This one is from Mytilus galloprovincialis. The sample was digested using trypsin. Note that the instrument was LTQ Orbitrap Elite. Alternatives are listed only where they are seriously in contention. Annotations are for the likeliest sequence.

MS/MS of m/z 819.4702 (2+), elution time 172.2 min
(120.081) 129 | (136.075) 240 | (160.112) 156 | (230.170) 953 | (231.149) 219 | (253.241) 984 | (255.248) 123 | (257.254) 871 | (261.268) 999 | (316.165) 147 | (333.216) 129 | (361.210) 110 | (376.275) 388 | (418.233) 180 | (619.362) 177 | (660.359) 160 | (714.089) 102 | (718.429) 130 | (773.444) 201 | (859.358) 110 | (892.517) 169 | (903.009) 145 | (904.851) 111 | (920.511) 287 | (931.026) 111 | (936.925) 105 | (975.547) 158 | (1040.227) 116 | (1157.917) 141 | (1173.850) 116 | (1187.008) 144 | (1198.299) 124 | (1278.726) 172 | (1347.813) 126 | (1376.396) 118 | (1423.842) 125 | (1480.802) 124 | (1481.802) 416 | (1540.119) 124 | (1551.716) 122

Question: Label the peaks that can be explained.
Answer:
immonium F	120.081
tag ion	230.170
a1	333.216
b1	361.210
y1	376.275
b2	418.233
y3	619.362
b4	660.359
y4	718.429
b5	773.444
a6	892.517
b6	920.511

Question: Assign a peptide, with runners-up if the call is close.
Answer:
1. [TMT6plex]-MGLELFVQDK[TMT6plex]	0.99

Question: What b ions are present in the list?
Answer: b1, b2, b4, b5 and b6.